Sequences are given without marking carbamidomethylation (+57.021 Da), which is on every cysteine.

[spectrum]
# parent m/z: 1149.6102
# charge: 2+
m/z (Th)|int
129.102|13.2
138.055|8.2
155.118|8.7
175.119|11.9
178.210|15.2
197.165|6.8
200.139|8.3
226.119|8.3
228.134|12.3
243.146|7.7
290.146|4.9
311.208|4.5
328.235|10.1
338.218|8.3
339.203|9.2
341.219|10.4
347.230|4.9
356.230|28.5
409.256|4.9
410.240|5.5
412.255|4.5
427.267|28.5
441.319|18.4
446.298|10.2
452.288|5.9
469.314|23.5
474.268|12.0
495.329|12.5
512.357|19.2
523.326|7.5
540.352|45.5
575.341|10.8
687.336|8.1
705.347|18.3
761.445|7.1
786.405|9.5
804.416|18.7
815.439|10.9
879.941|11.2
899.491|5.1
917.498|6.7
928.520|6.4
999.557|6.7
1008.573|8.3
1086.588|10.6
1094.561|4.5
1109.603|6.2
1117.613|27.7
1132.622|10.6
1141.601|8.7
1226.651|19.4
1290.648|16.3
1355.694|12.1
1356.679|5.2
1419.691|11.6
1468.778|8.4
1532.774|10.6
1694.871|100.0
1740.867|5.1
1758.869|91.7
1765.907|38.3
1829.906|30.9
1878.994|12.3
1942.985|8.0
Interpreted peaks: {"175.119": "y1 +R", "290.146": "y2 +D", "474.268": "y4 +AI", "815.439": "y7 +NQV", "928.520": "y8 +L", "999.557": "y9 +A", "1086.588": "y10 +S", "1290.648": "y12 +GM[+15.9949]", "1419.691": "y13 +E", "1532.774": "y14 +L", "1758.869": "y16 +PE", "879.941": "y16^2", "1829.906": "y17 +A", "1942.985": "y18 +I", "243.146": "b2 +KN", "356.230": "b3 +I", "469.314": "b4 +I", "540.352": "b5 +A", "1008.573": "b9", "1226.651": "y12-64", "1355.694": "y13-64", "1468.778": "y14-64", "1694.871": "y16-64", "1740.867": "y16-18", "1765.907": "y17-64", "1878.994": "y18-64", "226.119": "b2-17", "338.218": "b3-18", "339.203": "b3-17", "452.288": "b4-17", "523.326": "b5-17", "328.235": "a3", "441.319": "a4", "512.357": "a5", "1117.613": "prec-64^2", "200.139": "internal NI-28", "228.134": "internal NI", "341.219": "internal NII", "412.255": "internal NIIA", "1356.679": "y13-64 iso1"}
Peptide candidates:
1) KNIIAPELEGM[+15.9949]SALNQVAIDR (99%)
Precursor error: +0.4 ppm | Intensity explained: 75% | Cleavages seen: 14 of 20

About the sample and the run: Sample organism: Borreliella burgdorferi. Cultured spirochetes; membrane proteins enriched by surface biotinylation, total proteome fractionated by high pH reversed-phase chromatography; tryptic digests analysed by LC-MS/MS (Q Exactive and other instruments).